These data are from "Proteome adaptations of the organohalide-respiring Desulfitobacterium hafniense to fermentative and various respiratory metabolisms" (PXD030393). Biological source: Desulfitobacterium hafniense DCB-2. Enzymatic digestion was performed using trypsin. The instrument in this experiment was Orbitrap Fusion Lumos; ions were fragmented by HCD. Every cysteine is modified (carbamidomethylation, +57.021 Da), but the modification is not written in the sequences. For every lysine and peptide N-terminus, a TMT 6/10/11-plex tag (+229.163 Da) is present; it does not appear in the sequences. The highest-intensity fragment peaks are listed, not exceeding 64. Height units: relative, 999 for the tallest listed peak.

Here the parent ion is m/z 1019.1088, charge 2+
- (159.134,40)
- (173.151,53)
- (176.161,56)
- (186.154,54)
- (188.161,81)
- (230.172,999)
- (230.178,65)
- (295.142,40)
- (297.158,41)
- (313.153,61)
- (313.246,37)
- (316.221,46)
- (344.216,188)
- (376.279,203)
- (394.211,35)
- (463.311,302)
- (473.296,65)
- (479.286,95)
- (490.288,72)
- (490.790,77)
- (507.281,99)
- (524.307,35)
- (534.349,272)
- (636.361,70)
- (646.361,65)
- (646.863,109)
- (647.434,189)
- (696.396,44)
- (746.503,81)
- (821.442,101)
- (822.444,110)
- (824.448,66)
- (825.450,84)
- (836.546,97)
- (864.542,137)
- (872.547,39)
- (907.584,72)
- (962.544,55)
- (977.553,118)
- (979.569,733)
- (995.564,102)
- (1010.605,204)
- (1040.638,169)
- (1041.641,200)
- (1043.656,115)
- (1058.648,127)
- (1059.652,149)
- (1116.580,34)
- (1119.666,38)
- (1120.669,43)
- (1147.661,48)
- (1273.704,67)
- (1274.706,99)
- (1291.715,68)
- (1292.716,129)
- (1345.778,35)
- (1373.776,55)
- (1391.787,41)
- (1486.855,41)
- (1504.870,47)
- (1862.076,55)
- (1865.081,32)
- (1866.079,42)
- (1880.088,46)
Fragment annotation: 230.172 whole tag; 313.153 int. P(+15.99)AQ; 316.221 a1; 344.216 b1; 376.279 y1; 463.311 y2; 473.296 int. KD; 479.286 a2; 507.281 b2; 534.349 y3; 636.361 int. YKD; 646.361 b7++; 647.434 y4; 746.503 y5; 836.546 a3; 864.542 b3; 962.544 b4-NH3; 979.569 b4; 1010.605 precursor-NH3++; 1040.638 y8-H2O; 1041.641 y8-H2O isotope; 1058.648 y8; 1059.652 y8 isotope; 1273.704 b7-H2O; 1274.706 b7-H2O isotope; 1291.715 b7; 1486.855 b9-NH3
First choice: NYKDP(+15.99)AQVLASK
Reliability: very low, 35%
Observed mass: 2036.203 Da